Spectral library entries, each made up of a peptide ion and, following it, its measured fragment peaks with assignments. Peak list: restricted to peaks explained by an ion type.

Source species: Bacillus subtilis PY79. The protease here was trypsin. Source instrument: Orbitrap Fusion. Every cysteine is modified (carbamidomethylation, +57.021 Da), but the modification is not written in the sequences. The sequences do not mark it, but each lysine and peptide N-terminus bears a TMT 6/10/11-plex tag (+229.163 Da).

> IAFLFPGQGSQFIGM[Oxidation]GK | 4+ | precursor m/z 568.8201
101.071 [3] [Imm-Q]
120.081 [70] [Imm-F]
155.082 [3] [PG internal]
230.171 [27] [tag ion]
283.141 [12] [PGQ internal]
315.261 [7] [a1]
340.163 [6] [PGQG internal]
343.256 [15] [b1]
376.277 [12] [y1]
414.293 [30] [b2]
433.299 [39] [y2]
516.337 [16] [y3-CH4SO]
533.367 [12] [a3]
555.255 [13] [PGQGSQ internal]
561.363 [88] [b3]
573.358 [73] [y4-CH4SO]
637.357 [47] [y4]
646.452 [13] [a4]
674.447 [100] [b4]
686.443 [14] [y5-CH4SO]
750.442 [8] [y5]
793.521 [11] [a5]
821.516 [47] [b5]
833.512 [10] [y6-CH4SO]
897.508 [4] [y6]
1105.619 [4] [y9-CH4SO]
1451.762 [5] [y12]
Conf.: very high

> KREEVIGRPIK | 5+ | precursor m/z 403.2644
112.087 [7] [Imm-R-NH3]
230.171 [100] [tag ion]
376.277 [79] [y1]
489.362 [18] [y2]
559.434 [7] [a1]
586.414 [41] [y3]
726.503 [13] [b2-NH3]
782.514 [6] [y5-NH3]
799.539 [34] [y5]
844.577 [15] [a3]
854.563 [6] [b3-H2O]
855.549 [26] [b3-NH3]
912.621 [30] [y6]
984.591 [31] [b4-NH3]
1001.617 [60] [b4]
1011.691 [11] [y7]
1072.691 [20] [a5]
1083.660 [12] [b5-NH3]
1100.687 [13] [b5]
1270.792 [14] [b7]
1409.863 [40] [b8-NH3]
Conf.: very high

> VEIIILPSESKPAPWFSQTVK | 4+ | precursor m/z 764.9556
120.081 [8] [Imm-F]
230.171 [46] [tag ion]
256.145 [11] [PW-CO internal]
284.140 [14] [PW internal]
301.245 [4] [a1]
329.240 [7] [b1]
376.277 [47] [y1]
431.209 [5] [PWF internal]
445.299 [3] [SK internal]
458.283 [27] [b2]
475.346 [32] [y2]
543.373 [8] [a3]
571.367 [54] [b3]
576.394 [42] [y3]
656.458 [6] [a4]
661.374 [4] [SESK internal]
684.452 [100] [b4]
687.429 [6] [y4-NH3]
704.453 [10] [y4]
758.427 [22] [PSESK internal]
769.542 [4] [a5]
773.475 [7] [y5-H2O]
791.485 [22] [y5]
797.536 [78] [b5]
910.620 [30] [b6]
938.554 [9] [y6]
1221.687 [7] [y8]
1389.767 [5] [y10]
1640.045 [16] [a11]
1650.026 [7] [b11-H2O]
1668.040 [40] [b11]
1765.099 [3] [b12]
1808.133 [11] [a13]
1836.128 [22] [b13]
2091.265 [9] [a15]
2119.258 [8] [b15]
2129.188 [9] [y15-H2O]
2147.193 [19] [y15]
Conf.: very high

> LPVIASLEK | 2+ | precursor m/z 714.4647
169.134 [9] [PV-CO internal]
197.129 [12] [PV internal]
230.171 [100] [tag ion]
310.214 [7] [PVI internal]
315.260 [45] [a1]
343.255 [46] [b1]
376.277 [24] [y1]
381.251 [4] [PVIA internal]
440.309 [5] [b2]
468.283 [3] [PVIAS internal]
487.309 [1] [y2-H2O]
505.320 [15] [y2]
511.383 [5] [a3]
539.378 [13] [b3]
618.405 [10] [y3]
624.467 [4] [a4]
652.462 [9] [b4]
687.428 [1] [y4-H2O]
705.437 [22] [y4]
723.499 [7] [b5]
776.474 [30] [y5]
792.520 [2] [b6-H2O]
810.530 [6] [b6]
889.558 [21] [y6]
905.602 [1] [b7-H2O]
923.616 [3] [b7]
988.626 [6] [y7]
1052.659 [3] [b8]
1067.669 [4] [y8-H2O]
1085.679 [64] [y8]
1427.928 [29] [p]
Conf.: very high